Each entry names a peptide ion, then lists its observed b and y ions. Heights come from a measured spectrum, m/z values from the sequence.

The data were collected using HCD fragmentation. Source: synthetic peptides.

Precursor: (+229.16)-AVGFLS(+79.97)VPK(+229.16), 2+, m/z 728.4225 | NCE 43
(301.207,62) (b1)
(376.276,48) (y1)
(400.276,28) (b2)
(457.297,33) (b3)
(473.328,100) (y2)
(572.397,4) (y3)
(604.366,29) (b4)
(717.450,9) (b5)
(983.516,2) (b7)

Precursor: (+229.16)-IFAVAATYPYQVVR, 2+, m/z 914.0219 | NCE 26
(175.119,29) (y1)
(274.187,4) (y2)
(343.254,100) (b1)
(373.256,4) (y3)
(490.323,42) (b2)
(561.360,62) (b3)
(660.428,81) (b4)
(664.378,3) (y5)
(731.465,53) (b5)
(761.430,41) (y6)
(802.502,41) (b6)
(903.550,34) (b7)
(924.494,31) (y7)
(1025.542,36) (y8)
(1066.613,20) (b8)
(1096.579,54) (y9)
(1167.616,83) (y10)
(1266.684,40) (y11)
(1326.729,2) (b10)
(1337.721,35) (y12)
(1454.788,4) (b11)
(1484.790,81) (y13)
(1553.857,5) (b12)
(1652.925,7) (b13)

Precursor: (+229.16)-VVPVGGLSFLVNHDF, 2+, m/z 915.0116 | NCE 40
(166.086,6) (y1)
(329.239,100) (b1)
(418.172,25) (y3)
(428.307,85) (b2)
(532.215,7) (y4)
(624.428,29) (b4)
(681.450,15) (b5)
(738.471,38) (b6)
(851.555,20) (b7)
(938.587,34) (b8)
(1085.656,14) (b9)
(1198.740,13) (b10)

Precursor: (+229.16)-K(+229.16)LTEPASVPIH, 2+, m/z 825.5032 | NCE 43
(156.077,100) (y1)
(269.161,10) (y2)
(366.214,9) (y3)
(514.331,15) (b5^2)
(549.850,14) (b6^2)
(587.428,24) (b1)
(593.366,10) (b7^2)
(700.512,9) (b2)
(801.560,9) (b3)
(930.602,16) (b4)
(1027.655,2) (b5)
(1098.692,4) (b6)
(1185.724,6) (b7)

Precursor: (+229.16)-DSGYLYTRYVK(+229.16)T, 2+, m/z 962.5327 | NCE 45
(345.197,80) (b1)
(432.229,28) (b2)
(477.323,23) (y2)
(489.251,70) (b3)
(576.392,12) (y3)
(652.314,100) (b4)
(739.455,12) (y4)
(765.398,66) (b5)
(895.556,3) (y5)
(928.461,21) (b6)
(996.604,3) (y6)
(1029.509,9) (b7)
(1185.610,4) (b8)
(1579.868,4) (y11)

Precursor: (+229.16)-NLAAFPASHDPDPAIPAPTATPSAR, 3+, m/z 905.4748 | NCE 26
(175.119,1) (y1)
(344.213,2) (b1)
(400.717,4) (y8^2)
(430.241,5) (y4)
(457.297,4) (b2)
(484.762,4) (y10^2)
(528.334,5) (b3)
(531.289,2) (y5)
(541.304,1) (y11^2)
(569.814,7) (b9^2)
(599.371,10) (b4)
(625.349,4) (y13^2)
(627.327,100) (b10^2)
(675.854,4) (b11^2)
(731.388,4) (y15^2)
(733.367,70) (b12^2)
(746.440,24) (b5)
(781.894,4) (b13^2)
(800.426,10) (y8)
(817.412,30) (b14^2)
(857.431,4) (y17^2)
(871.463,2) (y9)
(873.954,57) (b15^2)
(900.947,1) (y18^2)
(914.530,7) (b7)
(957.999,4) (b17^2)
(968.516,87) (y10)
(984.992,2) (y20^2)
(1001.562,8) (b8)
(1081.600,5) (y11)
(1138.621,2) (b9)
(1249.690,30) (y13)
(1253.648,8) (b10)
(1364.717,1) (y14)
(1461.770,18) (y15)
(1465.727,1) (b12)
(1576.797,2) (y16)

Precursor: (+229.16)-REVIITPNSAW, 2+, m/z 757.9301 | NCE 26
(205.097,22) (y1)
(276.134,11) (y2)
(386.271,2) (b1)
(471.303,17) (b6^2)
(515.314,4) (b2)
(519.829,2) (b7^2)
(574.262,47) (y5)
(576.851,26) (b8^2)
(614.382,7) (b3)
(620.367,70) (b9^2)
(655.885,100) (b10^2)
(675.310,25) (y6)
(727.466,19) (b4)
(840.550,43) (b5)
(941.598,61) (b6)
(1152.694,15) (b8)
(1239.726,11) (b9)
(1310.763,19) (b10)

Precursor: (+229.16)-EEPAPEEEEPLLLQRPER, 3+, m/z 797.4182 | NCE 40
(175.119,38) (y1)
(279.161,1) (y4^2)
(304.162,1) (y2)
(343.191,1) (y5^2)
(359.213,44) (b1)
(399.733,2) (y6^2)
(401.214,26) (y3)
(456.275,3) (y7^2)
(488.255,71) (b2)
(512.817,2) (y8^2)
(557.315,3) (y4)
(561.343,30) (y9^2)
(585.308,25) (b3)
(625.864,5) (y10^2)
(656.345,100) (b4)
(685.374,3) (y5)
(690.386,4) (y11^2)
(753.398,1) (b5)
(754.907,6) (y12^2)
(798.458,7) (y6)
(819.428,1) (y13^2)
(867.955,10) (y14^2)
(882.441,21) (b6)
(903.473,2) (y15^2)
(911.542,4) (y7)
(952.000,10) (y16^2)
(1011.483,14) (b7)
(1016.521,1) (y17^2)
(1024.626,2) (y8)
(1108.568,2) (b17^2)
(1121.679,10) (y9)
(1140.526,10) (b8)
(1250.722,2) (y10)
(1269.568,10) (b9)
(1734.902,1) (y14)

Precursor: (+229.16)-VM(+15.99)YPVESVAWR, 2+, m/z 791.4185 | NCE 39
(175.119,86) (y1)
(329.239,100) (b1)
(361.198,13) (y2)
(432.235,12) (y3)
(472.253,2) (y8^2)
(476.274,24) (b2)
(531.304,9) (y4)
(618.336,44) (y5)
(627.303,1) (y10^2)
(639.337,22) (b3)
(736.390,1) (b4)
(747.378,7) (y6)
(835.459,5) (b5)
(846.447,6) (y7)
(943.500,42) (y8)
(964.501,5) (b6)
(1051.533,5) (b7)
(1106.563,18) (y9)
(1150.602,3) (b8)
(1221.639,2) (b9)
(1253.598,2) (y10)

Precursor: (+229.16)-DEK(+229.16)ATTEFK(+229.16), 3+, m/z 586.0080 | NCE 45
(345.197,95) (b1)
(376.276,100) (y1)
(416.252,19) (b3^2)
(451.771,17) (b4^2)
(474.240,39) (b2)
(502.295,15) (b5^2)
(523.344,58) (y2)
(552.819,12) (b6^2)
(617.340,32) (b7^2)
(641.892,12) (y7^2)
(652.387,24) (y3)
(690.874,5) (b8^2)
(706.414,12) (y8^2)
(753.434,23) (y4)
(831.498,8) (b3)
(854.482,18) (y5)
(902.535,5) (b4)
(925.519,20) (y6)